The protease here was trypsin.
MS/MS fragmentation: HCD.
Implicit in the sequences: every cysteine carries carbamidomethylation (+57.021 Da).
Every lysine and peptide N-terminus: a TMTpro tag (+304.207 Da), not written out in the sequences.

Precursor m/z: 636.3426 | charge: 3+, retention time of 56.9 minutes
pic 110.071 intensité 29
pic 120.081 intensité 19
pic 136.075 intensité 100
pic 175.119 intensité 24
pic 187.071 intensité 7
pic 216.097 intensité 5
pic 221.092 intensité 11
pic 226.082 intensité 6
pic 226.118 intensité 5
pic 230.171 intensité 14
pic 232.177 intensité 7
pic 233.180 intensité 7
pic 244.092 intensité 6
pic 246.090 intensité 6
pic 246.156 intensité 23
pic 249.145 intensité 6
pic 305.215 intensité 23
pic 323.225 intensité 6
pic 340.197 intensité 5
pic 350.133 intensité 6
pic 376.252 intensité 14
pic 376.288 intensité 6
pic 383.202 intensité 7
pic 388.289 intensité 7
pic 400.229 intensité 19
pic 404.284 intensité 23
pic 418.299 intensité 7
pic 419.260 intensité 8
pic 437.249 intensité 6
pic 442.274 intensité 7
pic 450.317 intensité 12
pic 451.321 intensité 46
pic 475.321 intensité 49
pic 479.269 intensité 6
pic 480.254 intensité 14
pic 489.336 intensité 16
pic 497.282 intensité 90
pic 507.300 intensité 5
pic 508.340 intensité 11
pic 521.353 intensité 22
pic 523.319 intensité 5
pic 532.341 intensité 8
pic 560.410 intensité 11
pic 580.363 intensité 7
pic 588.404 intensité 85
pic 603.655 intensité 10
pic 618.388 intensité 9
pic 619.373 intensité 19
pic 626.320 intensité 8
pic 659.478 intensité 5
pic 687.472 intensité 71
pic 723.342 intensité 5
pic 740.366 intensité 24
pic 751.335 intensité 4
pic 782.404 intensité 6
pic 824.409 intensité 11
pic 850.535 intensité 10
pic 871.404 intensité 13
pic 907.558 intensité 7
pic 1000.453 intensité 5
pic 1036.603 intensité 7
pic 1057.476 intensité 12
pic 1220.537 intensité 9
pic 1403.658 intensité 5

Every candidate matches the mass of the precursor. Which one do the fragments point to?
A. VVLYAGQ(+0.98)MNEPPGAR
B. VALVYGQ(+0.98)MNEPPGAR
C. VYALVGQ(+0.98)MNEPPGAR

Final answer: B, VALVYGQ(+0.98)MNEPPGAR. Matched fragment ions of the b and y series: 14 for A, 18 for B and 14 for C.

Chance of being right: 99%
Ion assignments: imm(Y) (136.075) | y1 (175.119) | int(GQ(+0.98)) (187.071) | int(NE-CO) (216.097) | int(YG) (221.092) | int(NE-H2O) (226.082) | int(PGA) (226.118) | int(NE) (244.092) | int(MN) (246.090) | y2 (246.156) | y5++ (249.145) | whole tag (305.215) | int(YGQ(+0.98)) (350.133) | a1 (376.288) | y4-NH3 (383.202) | y4 (400.229) | b1 (404.284) | b2 (475.321) | y5-NH3 (480.254) | y5 (497.282) | a3 (560.410) | b3 (588.404) | y6 (626.320) | a4 (659.478) | b4 (687.472) | y7-NH3 (723.342) | y7 (740.366) | b5 (850.535) | y8 (871.404) | b6 (907.558) | y9 (1000.453) | b7 (1036.603) | y10 (1057.476) | y11 (1220.537)